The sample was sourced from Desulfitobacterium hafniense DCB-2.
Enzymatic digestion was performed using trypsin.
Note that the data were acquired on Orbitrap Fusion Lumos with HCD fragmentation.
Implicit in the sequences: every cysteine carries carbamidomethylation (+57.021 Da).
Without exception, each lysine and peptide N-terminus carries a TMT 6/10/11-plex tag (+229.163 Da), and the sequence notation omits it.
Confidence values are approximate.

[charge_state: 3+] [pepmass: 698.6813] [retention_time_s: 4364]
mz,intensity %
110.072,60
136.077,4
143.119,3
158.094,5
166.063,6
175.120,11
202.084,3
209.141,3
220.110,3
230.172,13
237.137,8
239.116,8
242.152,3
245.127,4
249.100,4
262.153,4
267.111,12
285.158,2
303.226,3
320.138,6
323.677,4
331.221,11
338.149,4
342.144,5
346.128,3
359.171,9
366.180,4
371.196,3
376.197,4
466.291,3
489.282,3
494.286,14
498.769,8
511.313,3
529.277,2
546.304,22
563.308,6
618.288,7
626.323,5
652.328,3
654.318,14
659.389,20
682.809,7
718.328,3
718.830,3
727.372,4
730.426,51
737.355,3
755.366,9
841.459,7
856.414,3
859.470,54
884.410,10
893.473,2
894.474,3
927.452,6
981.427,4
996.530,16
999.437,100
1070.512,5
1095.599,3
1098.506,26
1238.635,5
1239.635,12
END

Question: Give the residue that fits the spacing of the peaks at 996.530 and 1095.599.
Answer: The distance between the peaks is 99.069, which fits the residue mass of valine (V), 99.068.

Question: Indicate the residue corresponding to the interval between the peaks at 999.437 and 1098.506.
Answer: A difference of 99.069 is observed; it matches valine (V), residue mass 99.068.

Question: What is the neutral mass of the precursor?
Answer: That works out to 2093.022 Da: (m/z − 1.00728) × 3.

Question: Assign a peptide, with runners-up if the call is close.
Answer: TYCTEDVHEALGINSR - 99%

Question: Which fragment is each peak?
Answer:
999.44: b6
110.07: immonium H
859.47: y8
730.43: y7
1098.51: b7
546.30: y5
659.39: y6
996.53: y9
654.32: b3
494.29: b2
230.17: whole tag
267.11: internal-HE
175.12: y1
331.22: b1
884.41: b5
755.37: b4
359.17: y3-NH3
237.14: internal-VH
239.12: internal-HE-CO
498.77: y9²⁺
841.46: y8-H2O
618.29: b8²⁺
682.81: b9²⁺
320.14: internal-HEA-H2O
1070.51: a7
158.09: y1-NH3
626.32: a3
376.20: y3
249.10: internal-HE-H2O
366.18: internal-VHE
981.43: b6-H2O
245.13: y2-NH3
136.08: immonium Y
262.15: y2
338.15: internal-HEA
727.37: a4
737.36: b4-H2O
242.15: internal-ALG
856.41: a5
718.83: b10²⁺ M+1
303.23: a1
718.33: b10²⁺
371.20: internal-EALG
489.28: y4
1095.60: y10
209.14: internal-VH-CO
346.13: internal-TED
466.29: a2
202.08: internal-NS
529.28: y5-NH3
285.16: internal-GIN

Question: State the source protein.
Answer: Bifunctional protein GlmU (glmU, B8FY55), residues 213 to 228.

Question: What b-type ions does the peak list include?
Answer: b1, b2, b3, b4, b5, b6, b7, b8, b9 and b10.

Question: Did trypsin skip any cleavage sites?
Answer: It has none.